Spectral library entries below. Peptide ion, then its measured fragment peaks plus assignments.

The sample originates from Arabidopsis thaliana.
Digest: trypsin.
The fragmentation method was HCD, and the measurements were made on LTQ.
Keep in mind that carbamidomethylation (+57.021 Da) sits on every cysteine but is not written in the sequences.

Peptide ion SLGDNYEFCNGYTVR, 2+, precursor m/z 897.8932
120.081  5 = F immonium
122.081  5
136.075  18 = Y immonium
157.060  6
173.056  5 = int(GD)
173.128  100 = a2
175.119  36 = y1
201.123  39 = b2
230.077  7 = int(DN)
244.128  7
250.118  9 = int(NY-CO)
258.145  11 = b3
269.087  4
274.187  12 = y2
278.113  10 = int(NY)
279.135  6
286.139  4 = int(LGD)
287.099  18 = int(GDN)
293.112  8 = int(YE)
317.109  5
319.164  4
324.226  4
349.150  6
355.161  7 = b4-H2O
359.204  10
371.155  4
373.171  12 = b4
375.234  36 = y3
407.156  7 = int(NYE)
414.269  5
422.166  9
424.183  7
434.238  9
442.192  18
450.159  9 = int(GDNY)
452.176  12
469.202  7 = b5-H2O
470.187  31 = b5-NH3
487.215  7 = b5
538.296  8 = y4
562.179  6
587.244  6
588.237  4
595.319  27 = y5
605.254  12
615.238  7
622.283  4 = a6
632.265  7 = b6-H2O
633.252  10 = b6-NH3
650.279  8 = b6
709.363  32 = y6
762.294  6 = b7-NH3
852.362  6 = y7-NH3
869.392  62 = y7
999.434  5 = y8-NH3
1016.460  97 = y8
1127.488  8 = y9-H2O
1145.503  82 = y9
1210.500  6
1211.573  6
1308.567  31 = y10
1422.602  14 = y11
1537.632  4 = y12
1594.657  15 = y13
Probability correct: 0.99

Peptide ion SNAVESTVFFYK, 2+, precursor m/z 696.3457
102.055  8 = E immonium
110.072  11
120.081  31 = F immonium
129.102  63 = y1-H2O
136.075  33 = Y immonium
143.118  17 = int(AV-CO)
147.112  21 = y1
157.061  8
157.133  9
159.091  9
171.112  12 = int(AV)
173.128  16 = int(TV-CO)
175.119  19
183.113  11 = int(TV-H2O)
183.149  9
185.055  11 = b2-NH3
185.127  8
187.143  9
189.086  13 = int(ST)
197.127  8
200.139  56
201.123  20 = int(TV)
202.082  100 = b2
215.138  12
217.081  9 = int(ES)
227.101  10
228.133  22
229.117  28 = int(VE)
231.097  11
233.164  9
245.127  10
261.158  9
262.150  12
273.118  92 = b3
283.143  10
310.175  16 = y2
312.154  8
327.165  27
344.144  9
399.185  8
413.212  10
457.243  19 = y3
483.221  8 = b5-H2O
484.225  9
504.274  10
516.314  12
604.313  18 = y4
712.434  20
716.356  18
826.482  9
855.422  11
886.456  12
891.456  18 = y7
956.484  9
1002.491  21 = y8-H2O
1020.501  35 = y8
1033.538  10
1034.532  11
1052.574  10
1119.564  13 = y9
1162.571  14
1163.566  16
1165.549  18
1190.617  14
Probability correct: 0.99

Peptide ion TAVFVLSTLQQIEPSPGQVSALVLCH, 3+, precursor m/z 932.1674
101.071  9 = Q immonium
120.081  90 = F immonium
129.102  12
131.070  17
133.086  33
145.097  9 = a2
147.101  35
147.113  15
149.081  10
156.076  30 = y1
173.092  29 = b2
177.112  9
185.092  12 = int(PS)
226.154  14
242.149  9 = int(LQ)
244.165  100 = a3
257.124  10 = int(QQ)
272.159  31 = b3
283.140  23 = int(PGQ)
316.106  24 = y2
367.197  14
376.159  10
382.207  14 = int(PGQV)
382.705  17
401.219  9 = b4-H2O
407.228  36
417.214  23
419.228  23 = b4
426.221  73
429.191  24 = y3
435.226  21
482.763  25
485.245  38
518.297  19 = b5
528.259  13 = y4
590.810  46 = y11^2+
626.273  15
631.381  17 = b6
641.338  12 = y5
665.335  11
668.339  9
682.852  28 = y13^2+
683.349  35 = y13^2+ iso1
712.382  10 = y6
739.358  16
782.396  27
799.411  24 = y7
801.440  11
840.411  11
851.435  57
869.445  32
895.465  12
898.480  15 = y8
914.537  11 = b9-H2O
954.537  20
982.529  44
1042.524  15
1101.603  27
1129.598  73
1180.614  22 = y11
1181.577  19
1202.567  22
1300.130  24
1364.695  42 = y13
Probability correct: 0.99

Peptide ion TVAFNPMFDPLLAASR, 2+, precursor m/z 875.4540
120.081  42 = F immonium
129.102  7
133.086  8
136.075  9
147.101  6
147.113  6
159.091  25
169.134  8
171.076  6
173.128  49 = a2
175.119  9 = y1
183.149  5 = int(PL-CO)
191.118  17 = int(AF-CO)
197.128  8
199.180  13 = int(LL-CO)
201.105  8
201.123  69 = b2
211.144  6 = int(PL)
212.103  6 = int(NP)
219.112  19 = int(AF)
227.176  9 = int(LL)
229.097  10
254.149  6 = b3-H2O
262.118  13 = int(FN)
262.150  6 = y2
272.160  71 = b3
324.155  11
326.116  6
327.130  6
333.154  19 = int(AFN)
333.190  7 = y3
341.181  9
341.219  8
359.194  8
369.175  7
386.203  6
391.234  11 = a4
404.225  16 = y4
413.256  6
416.194  7
419.228  9 = b4
471.225  6
484.280  6
488.249  9
491.195  15 = int(PMFD)
515.260  7 = b5-H2O
516.246  9 = b5-NH3
533.274  8 = b5
609.320  21 = y11^2+
619.348  7
684.854  6
727.446  100 = y7
842.474  21 = y8
868.497  8
869.497  12
929.490  9
989.544  25 = y9
1078.630  7
1079.632  14
1103.559  10 = y10-NH3
1120.585  10 = y10
1217.634  98 = y11
1331.677  20 = y12
1478.745  5 = y13
Probability correct: 0.99